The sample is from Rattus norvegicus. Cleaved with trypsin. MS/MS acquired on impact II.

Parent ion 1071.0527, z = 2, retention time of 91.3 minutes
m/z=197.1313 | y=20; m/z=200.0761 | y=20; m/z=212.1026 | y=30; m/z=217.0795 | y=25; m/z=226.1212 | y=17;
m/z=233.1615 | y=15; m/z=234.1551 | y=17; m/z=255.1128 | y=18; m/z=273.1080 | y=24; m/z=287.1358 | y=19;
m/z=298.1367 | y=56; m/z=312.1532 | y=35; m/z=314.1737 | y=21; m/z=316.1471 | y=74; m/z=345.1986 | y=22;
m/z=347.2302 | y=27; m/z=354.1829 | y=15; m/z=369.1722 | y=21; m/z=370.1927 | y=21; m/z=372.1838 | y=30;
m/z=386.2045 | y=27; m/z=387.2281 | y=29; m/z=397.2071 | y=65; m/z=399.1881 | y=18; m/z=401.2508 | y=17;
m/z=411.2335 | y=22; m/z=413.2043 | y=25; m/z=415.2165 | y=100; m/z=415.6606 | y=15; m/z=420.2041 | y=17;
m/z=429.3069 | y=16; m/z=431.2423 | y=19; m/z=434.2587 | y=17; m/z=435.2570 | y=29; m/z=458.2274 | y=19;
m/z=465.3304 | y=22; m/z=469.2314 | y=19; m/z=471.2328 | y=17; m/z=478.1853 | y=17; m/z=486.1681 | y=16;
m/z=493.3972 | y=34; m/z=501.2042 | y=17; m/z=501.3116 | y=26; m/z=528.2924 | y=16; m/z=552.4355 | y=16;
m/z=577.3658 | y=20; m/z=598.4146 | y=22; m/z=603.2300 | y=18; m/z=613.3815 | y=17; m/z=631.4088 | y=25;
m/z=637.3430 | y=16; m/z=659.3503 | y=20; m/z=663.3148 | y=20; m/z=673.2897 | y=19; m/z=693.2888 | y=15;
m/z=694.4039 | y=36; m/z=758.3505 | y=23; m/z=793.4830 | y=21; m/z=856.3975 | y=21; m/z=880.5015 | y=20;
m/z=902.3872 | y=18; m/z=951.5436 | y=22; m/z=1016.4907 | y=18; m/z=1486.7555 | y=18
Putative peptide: VVDTLGAGDTFNASVIFSLSK [90%]
Modifications: none | Elemental formula: C96H153N23O32 | Monoisotopic mass: 2140.1052 Da | Error: -6.7 ppm | Bond coverage: 9 of 20 | Neutral mass: 2140.091 Da
Fragment annotation: 298.1367 (internal VDT-H2O), 314.1737 (b3), 316.1471 (internal VDT), 347.2302 (y3), 372.1838 (internal NASV), 397.2071 (b4-H2O), 415.2165 (b4), 434.2587 (y4), 528.2924 (b5), 694.4039 (y6), 793.4830 (y7), 880.5015 (y8), 951.5436 (y9)